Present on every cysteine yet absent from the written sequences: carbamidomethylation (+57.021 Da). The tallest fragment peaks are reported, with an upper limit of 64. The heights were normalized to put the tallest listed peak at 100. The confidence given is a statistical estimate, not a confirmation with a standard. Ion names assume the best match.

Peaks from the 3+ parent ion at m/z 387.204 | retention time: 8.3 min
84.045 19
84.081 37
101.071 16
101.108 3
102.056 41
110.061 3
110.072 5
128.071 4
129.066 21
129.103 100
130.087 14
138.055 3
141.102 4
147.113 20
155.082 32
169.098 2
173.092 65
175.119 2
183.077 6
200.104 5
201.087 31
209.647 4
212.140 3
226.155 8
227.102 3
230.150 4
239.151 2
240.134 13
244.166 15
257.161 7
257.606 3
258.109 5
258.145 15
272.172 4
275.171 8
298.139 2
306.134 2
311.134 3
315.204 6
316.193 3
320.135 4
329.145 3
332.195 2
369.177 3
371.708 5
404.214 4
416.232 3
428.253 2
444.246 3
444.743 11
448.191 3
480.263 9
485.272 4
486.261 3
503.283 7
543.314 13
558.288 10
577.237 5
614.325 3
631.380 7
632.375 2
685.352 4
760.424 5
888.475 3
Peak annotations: 147.113 [y1 +K]; 275.171 [y2 +Q]; 404.214 [y3 +E]; 503.283 [y4 +V]; 631.380 [y5 +K]; 316.193 [y5^2+]; 760.424 [y6 +E]; 416.232 [y7^2+ +A]; 888.475 [y8 +G]; 444.743 [y8^2+]; 480.263 [y9^2+ +A]; 201.087 [b2 +AE]; 329.145 [b4 +AG]; 129.103 [y1-18]; 130.087 [y1-17]; 257.161 [y2-18]; 258.145 [y2-17]; 485.272 [y4-18]; 486.261 [y4-17]; 371.708 [y6-18^2+]; 183.077 [b2-18]; 311.134 [b4-18]; 173.092 [a2]; 200.104 [int AGA]; 258.109 [int EAG]; 428.253 [int AEKV]; 84.045 [imm E-18]; 84.081 [imm K-17]; 101.071 [imm Q]; 101.108 [imm K]; 102.056 [imm E]
Sequence: AEAGAEKVEQK (near certain)
Mods: none
Calculated monoisotopic mass: 1158.5881 Da
Cleavages seen: 9 of 10
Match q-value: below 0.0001
From protein: Neurofilament medium polypeptide (NEFM, A0ABI7YX24)
Position in protein: 632-642
Taxon: Felis catus
Order not fixed by the main ion series: A1-E2

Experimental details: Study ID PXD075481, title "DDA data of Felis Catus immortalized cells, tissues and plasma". The analysed material came from Felis catus. Recorded for this sample: material: brain tissue; health: healthy. Enzyme used for proteolysis: trypsin. Acquisition details: instrument Q Exactive HF, fragmentation HCD.